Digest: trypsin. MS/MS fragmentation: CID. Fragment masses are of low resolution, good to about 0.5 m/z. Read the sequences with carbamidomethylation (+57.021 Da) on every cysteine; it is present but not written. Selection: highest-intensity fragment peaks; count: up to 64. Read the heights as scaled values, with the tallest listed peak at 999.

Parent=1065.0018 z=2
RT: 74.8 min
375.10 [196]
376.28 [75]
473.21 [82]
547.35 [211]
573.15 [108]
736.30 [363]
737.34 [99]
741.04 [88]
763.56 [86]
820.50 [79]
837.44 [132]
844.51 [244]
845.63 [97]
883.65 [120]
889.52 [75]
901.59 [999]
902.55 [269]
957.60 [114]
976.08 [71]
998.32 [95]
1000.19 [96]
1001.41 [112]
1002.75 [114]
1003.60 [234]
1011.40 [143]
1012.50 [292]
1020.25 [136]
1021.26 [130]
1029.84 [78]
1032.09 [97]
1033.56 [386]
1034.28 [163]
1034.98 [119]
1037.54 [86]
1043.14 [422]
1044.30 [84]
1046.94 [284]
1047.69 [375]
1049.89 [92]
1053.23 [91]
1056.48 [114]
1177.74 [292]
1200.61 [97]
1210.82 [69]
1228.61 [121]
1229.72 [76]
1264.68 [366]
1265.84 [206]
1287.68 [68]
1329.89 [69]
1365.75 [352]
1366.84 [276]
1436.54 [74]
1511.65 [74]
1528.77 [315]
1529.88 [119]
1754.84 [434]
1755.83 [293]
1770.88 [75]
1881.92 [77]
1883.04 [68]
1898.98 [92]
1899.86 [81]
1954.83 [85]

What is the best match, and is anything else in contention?
M[+15.9949]T[-18.0106]QNQYTSLYGPTVGDSIR (90%)

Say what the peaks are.
473.21 b4 | 547.35 y5 | 736.30 a6 | 837.44 a7 | 844.51 y8 | 845.63 y8+i | 901.59 y9 | 902.55 y9+i | 1037.54 a9 | 1177.74 y11 | 1200.61 a10 | 1228.61 b10 | 1229.72 b10+i | 1264.68 y12 | 1265.84 y12+i | 1365.75 y13 | 1366.84 y13+i | 1511.65 y14-NH3 | 1528.77 y14 | 1529.88 y14+i | 1754.84 b16 | 1755.83 b16+i | 1770.88 y16 | 1881.92 y17-NH3 | 1883.04 y17-NH3+i | 1898.98 y17 | 1899.86 y17+i | 1954.83 b18